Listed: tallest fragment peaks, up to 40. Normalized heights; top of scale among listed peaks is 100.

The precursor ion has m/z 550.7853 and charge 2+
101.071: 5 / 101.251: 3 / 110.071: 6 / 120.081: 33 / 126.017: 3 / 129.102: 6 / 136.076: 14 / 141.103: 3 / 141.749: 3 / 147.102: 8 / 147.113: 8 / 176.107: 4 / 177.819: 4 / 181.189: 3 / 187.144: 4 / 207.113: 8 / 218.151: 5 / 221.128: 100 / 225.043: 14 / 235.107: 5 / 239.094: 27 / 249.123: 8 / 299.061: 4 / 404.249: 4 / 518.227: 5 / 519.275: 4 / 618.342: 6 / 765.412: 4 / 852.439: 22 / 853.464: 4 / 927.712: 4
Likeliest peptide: TFSFVDSVAK (prob. 99%)
Elemental formula: C51H77N11O16
Calculated mass: 1099.5550 Da
Error: +1.0 ppm
Matched intensity: 64%
Precursor neutral mass: 1099.556 Da
Fragment annotation: F immonium = 120.081 | y1-H2O = 129.102 | y1 = 147.113 | internal FS-CO = 207.113 | y2 = 218.151 | a2 = 221.128 | internal FS = 235.107 | b2 = 249.123 | y4 = 404.249 | y5 = 519.275 | y6 = 618.342 | y7 = 765.412 | y8 = 852.439

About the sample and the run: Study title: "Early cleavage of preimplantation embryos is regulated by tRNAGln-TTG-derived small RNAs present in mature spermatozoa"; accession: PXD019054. Sample: Sus scrofa domesticus. Sample details: material: mature oocyte lysate; extract: RNA pull-down eluate. Digested with trypsin. The mass spectrometer used for acquisition was Q Exactive HF.